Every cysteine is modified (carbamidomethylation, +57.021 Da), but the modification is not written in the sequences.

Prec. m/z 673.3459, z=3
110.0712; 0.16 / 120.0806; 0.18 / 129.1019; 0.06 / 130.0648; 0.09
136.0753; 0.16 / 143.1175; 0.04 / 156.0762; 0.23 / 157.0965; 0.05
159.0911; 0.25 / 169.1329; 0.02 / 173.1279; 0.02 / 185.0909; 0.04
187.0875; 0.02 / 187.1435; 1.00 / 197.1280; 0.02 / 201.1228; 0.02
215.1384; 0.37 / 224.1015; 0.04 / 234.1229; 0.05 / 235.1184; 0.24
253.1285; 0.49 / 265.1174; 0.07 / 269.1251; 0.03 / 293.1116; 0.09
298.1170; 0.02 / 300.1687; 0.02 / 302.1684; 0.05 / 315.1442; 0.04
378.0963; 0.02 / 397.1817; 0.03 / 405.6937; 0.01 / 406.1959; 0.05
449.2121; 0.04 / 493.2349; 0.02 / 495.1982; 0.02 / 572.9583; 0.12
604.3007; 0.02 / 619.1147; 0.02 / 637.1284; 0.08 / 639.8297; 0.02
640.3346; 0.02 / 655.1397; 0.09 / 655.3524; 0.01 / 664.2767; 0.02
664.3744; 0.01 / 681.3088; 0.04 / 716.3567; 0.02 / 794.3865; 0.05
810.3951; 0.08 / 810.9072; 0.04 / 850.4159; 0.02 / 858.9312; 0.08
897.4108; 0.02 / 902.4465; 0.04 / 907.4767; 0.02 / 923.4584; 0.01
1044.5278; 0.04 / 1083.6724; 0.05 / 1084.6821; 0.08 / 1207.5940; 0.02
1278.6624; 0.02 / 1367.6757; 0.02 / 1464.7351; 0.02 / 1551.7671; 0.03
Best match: TLSPGNQLYHLIQNWPH
Assignment confidence: firm, 99%
PTMs: none
Chemical formula: C93H136N26O25
Precursor error: -0.6 ppm
Bonds covered: 9 of 16
Taxon: Homo sapiens
Order not shown by the fragments: T1-L2, P4-L8, Q13-W15
Fragment annotation: y1 at 156.08, y2 at 253.13, y5 at 681.31, y6 at 794.39, y7 at 907.48, y8 at 1044.53, y9 at 1207.59, y9²⁺ at 604.30, y14²⁺ at 858.93, y14³⁺ at 572.96, y15²⁺ at 902.45, b2 at 215.14, b3 at 302.17, y2-H2O at 235.12, y5-NH3 at 664.28, y11-NH3²⁺ at 716.36, y14-NH3²⁺ at 850.42, b2-H2O at 197.13, b16-NH3²⁺ at 923.46, a2 at 187.14, int(SP-CO) at 157.10, int(LS-CO) at 173.13, int(SP) at 185.09, int(LS) at 201.12, int(PGN) at 269.13, int(PGNQ) at 397.18, immonium H at 110.07, immonium Y at 136.08, immonium W at 159.09

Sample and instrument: The sample under study is from Homo sapiens. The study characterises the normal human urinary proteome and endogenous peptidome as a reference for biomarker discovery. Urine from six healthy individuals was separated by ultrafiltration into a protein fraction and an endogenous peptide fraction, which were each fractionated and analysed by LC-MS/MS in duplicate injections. Recorded for this sample: material: urine; clinical group: healthy; extract: protein fraction (ultrafiltration retentate, digested); fraction: fraction 6; method: LC-MS/MS, Q Exactive. The data were collected using HCD fragmentation.